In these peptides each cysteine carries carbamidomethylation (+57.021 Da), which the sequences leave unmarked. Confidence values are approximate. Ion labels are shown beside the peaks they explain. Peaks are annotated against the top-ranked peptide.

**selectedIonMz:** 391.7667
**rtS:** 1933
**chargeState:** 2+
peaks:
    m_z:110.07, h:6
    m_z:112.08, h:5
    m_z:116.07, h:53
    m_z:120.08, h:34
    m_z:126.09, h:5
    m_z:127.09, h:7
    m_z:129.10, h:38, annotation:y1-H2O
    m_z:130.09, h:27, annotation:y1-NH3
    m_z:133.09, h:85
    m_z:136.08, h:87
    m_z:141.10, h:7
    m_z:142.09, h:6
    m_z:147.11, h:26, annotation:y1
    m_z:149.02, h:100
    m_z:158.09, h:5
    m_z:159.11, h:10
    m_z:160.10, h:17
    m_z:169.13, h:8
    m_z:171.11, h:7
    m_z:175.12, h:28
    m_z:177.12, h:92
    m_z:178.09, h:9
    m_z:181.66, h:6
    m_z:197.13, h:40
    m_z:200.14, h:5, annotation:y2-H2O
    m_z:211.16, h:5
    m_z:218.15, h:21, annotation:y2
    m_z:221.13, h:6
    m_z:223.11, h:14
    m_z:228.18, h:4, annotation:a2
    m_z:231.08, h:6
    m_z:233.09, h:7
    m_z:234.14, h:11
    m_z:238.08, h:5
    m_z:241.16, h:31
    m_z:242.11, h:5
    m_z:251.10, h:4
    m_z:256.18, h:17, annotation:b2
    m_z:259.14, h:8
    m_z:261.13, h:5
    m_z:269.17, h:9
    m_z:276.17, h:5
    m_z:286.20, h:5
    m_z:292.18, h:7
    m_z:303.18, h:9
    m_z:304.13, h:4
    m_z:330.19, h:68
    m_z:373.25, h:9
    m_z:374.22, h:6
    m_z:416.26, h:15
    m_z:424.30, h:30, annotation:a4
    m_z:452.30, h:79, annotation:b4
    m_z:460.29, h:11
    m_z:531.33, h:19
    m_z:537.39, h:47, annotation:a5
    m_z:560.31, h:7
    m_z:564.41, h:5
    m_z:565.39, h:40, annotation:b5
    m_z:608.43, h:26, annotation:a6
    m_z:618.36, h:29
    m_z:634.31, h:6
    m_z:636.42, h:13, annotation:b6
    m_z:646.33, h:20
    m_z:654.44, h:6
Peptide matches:
  RVPVIAK (confidence 0.98)
Precursor mass error: +1.8 ppm
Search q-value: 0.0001

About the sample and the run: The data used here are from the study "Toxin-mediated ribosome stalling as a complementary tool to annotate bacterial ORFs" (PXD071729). organism=Mycobacterium tuberculosis H37Rv. Enzyme: trypsin. Instrument = Orbitrap Eclipse.